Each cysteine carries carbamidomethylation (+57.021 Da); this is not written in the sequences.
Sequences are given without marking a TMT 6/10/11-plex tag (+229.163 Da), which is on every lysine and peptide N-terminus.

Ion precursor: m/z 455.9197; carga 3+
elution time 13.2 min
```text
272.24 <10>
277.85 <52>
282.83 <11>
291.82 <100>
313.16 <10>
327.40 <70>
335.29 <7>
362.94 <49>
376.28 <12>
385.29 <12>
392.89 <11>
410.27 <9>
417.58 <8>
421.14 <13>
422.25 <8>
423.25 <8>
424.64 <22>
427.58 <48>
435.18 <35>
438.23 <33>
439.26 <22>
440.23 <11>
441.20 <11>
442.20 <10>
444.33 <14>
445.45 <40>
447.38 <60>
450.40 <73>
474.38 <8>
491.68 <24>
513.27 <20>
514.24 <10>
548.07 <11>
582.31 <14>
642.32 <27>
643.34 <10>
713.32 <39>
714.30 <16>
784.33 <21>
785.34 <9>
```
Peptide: GASHAAEQLPR, probability 99%
Modifications: only the fixed ones
Chemical formula: C55[13C]4H97N18[15N]O18
Monoisotopic mass: 1364.7364 Da
Mass error: +0.7 ppm
Bonds covered: 6 of 10
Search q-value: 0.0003
Protein match: Isoform 3 of Methenyltetrahydrofolate synthase domain-containing protein (MTHFSD, Q2M296-3)
Position in protein: 42-52
Species: Homo sapiens
Assignments: y2 (272.24) | y3 (385.29) | y4 (513.27) | y5 (642.32) | y6 (713.32) | y7 (784.33) | y7++ (392.89) | b4 (582.31) | b4++ (291.82) | b5++ (327.40) | b6++ (362.94) | b7++ (427.58) | b8++ (491.68) | b9++ (548.07) | y5 13C (643.34) | y6 13C (714.30) | y7 13C (785.34)

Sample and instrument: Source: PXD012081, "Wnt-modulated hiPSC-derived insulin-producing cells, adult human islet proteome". The sample was prepared from Homo sapiens. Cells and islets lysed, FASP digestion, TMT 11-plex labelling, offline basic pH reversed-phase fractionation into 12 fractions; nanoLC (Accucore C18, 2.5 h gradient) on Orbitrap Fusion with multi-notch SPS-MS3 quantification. Experimental condition: run type: fraction series; material: hiPSC-derived pancreatic endocrine cells and adult pancreatic islets (mixed in TMT pool); extract: basic pH reversed-phase peptide fraction. Cleaved with trypsin. Precursors were fragmented using CID; instrument: Orbitrap Fusion. MS2 resolution: low (0.5 m/z tolerance).